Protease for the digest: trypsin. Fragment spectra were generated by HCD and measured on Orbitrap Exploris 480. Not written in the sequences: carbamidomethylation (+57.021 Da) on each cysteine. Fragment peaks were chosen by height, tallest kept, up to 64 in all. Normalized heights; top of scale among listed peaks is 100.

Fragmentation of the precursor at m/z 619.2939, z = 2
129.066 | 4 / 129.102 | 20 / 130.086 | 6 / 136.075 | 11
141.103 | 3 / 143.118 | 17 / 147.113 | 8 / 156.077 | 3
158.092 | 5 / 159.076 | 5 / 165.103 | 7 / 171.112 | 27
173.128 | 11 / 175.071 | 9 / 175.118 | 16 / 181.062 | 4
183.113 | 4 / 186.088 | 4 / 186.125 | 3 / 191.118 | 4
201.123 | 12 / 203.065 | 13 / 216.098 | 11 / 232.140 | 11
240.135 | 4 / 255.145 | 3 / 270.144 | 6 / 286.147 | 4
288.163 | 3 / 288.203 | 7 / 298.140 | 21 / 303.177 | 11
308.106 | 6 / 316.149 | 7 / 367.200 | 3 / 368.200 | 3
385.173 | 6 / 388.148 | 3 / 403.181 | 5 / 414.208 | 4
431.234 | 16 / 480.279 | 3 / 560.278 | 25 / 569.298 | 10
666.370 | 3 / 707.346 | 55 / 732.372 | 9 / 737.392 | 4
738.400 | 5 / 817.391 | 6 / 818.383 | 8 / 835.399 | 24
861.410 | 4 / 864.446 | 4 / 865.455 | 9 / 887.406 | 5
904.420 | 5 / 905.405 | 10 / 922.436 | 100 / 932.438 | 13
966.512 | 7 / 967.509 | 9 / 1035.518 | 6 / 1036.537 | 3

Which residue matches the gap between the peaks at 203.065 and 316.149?
The interval measures 113.084 and matches leucine or isoleucine (L/I), residue mass 113.084.

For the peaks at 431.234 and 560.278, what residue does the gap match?
Delta = 129.044; match: glutamate (E) (residue mass 129.043).

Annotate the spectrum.
y1 +R	175.118
y2 +G	232.140
y3 +A	303.177
y4 +Q	431.234
y5 +E	560.278
y6 +F	707.346
y7 +Q	835.399
y8 +S	922.436
y9 +I	1035.518
b2 +DS	203.065
b3 +I	316.149
b4 +S	403.181
y1-NH3	158.092
y3-NH3	286.147
y4-NH3	414.208
y7-H2O	817.391
y7-NH3	818.383
y8-H2O	904.420
y8-NH3	905.405
b3-H2O	298.140
b4-H2O	385.173
a2	175.071
internal AG	129.066
internal SI-CO	173.128
internal SI-H2O	183.113
internal SI	201.123
internal SQ	216.098

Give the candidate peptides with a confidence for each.
DSISQFEQAGR
Match confidence: 99%

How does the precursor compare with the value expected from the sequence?
Referenced to the computed m/z of 619.2940, the error is -0.2 ppm.